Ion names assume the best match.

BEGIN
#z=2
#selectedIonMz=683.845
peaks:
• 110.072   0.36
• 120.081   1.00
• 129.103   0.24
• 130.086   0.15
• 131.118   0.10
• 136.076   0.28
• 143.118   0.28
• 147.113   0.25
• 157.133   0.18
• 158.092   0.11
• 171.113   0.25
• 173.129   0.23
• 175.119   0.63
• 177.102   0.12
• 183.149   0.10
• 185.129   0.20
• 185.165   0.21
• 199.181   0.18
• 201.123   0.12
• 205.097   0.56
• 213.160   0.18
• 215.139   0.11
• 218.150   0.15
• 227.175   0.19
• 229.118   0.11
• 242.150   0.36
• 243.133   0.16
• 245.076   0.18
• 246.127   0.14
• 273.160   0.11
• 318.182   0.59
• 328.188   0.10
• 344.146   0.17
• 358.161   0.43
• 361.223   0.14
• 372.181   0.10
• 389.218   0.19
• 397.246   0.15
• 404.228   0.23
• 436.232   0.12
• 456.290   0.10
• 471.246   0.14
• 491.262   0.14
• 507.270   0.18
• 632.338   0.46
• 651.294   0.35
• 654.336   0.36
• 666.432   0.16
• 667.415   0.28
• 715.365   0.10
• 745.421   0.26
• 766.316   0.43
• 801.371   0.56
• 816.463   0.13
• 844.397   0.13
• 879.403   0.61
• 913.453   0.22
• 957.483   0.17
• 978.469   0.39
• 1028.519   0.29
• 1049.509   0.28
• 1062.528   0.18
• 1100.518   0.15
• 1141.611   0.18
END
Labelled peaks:
147.113 y(1) +K
218.150 y(2) +A
404.228 y(3) +W
491.262 y(4) +S
651.294 y(5) +C[Carbamidomethyl]
766.316 y(6) +D
879.403 y(7) +I
978.469 y(8) +V
1049.509 y(9) +A
205.097 b(2) +FG
318.182 b(3) +L
389.218 b(4) +A
129.103 y(1)-H2O
130.086 y(1)-NH3
201.123 y(2)-NH3
177.102 a(2)
361.223 a(4)
242.150 int(GLA)
328.188 int(VID)
120.081 F immonium
Peptide: FGLAVIDC[Carbamidomethyl]SWAK
Match confidence: almost certain, 99%
Matched intensity: 41%

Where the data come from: Species listed for the study: Spodoptera frugiperda and Trichoplusia ni. Experimental condition: strain: Sf21; material: cells; extract: tryptic peptides, high pH reversed-phase prefractionated; method: MaxQuant Andromeda peak list, HCD FTMS. Enzyme used for proteolysis: trypsin. Fragment peaks have been charge-reduced to 1+ wherever their charge could be determined.